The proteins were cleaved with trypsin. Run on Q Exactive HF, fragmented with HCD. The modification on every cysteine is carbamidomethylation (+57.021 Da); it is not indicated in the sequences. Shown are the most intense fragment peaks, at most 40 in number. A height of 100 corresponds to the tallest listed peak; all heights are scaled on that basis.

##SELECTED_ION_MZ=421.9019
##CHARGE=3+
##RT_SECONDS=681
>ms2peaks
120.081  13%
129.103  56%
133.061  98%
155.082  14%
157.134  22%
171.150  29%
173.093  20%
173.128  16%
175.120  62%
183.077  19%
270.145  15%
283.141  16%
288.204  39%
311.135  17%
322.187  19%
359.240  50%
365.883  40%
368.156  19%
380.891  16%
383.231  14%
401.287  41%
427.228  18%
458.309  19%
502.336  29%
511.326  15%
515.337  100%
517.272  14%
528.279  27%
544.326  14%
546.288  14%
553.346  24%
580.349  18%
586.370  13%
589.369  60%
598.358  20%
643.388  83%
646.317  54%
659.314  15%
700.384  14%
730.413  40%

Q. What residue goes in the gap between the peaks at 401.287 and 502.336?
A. That is a gap of 101.049, so it matches threonine (T) (residue mass 101.048).

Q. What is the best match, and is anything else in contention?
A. KGTGTTESTLIR
Assignment confidence: 99%

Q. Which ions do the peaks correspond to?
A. 175.12 -> y1 | 270.15 -> b3-17 | 288.20 -> y2 | 401.29 -> y3 | 427.23 -> b5-18 | 502.34 -> y4 | 528.28 -> b6-18 | 546.29 -> b6 | 589.37 -> y5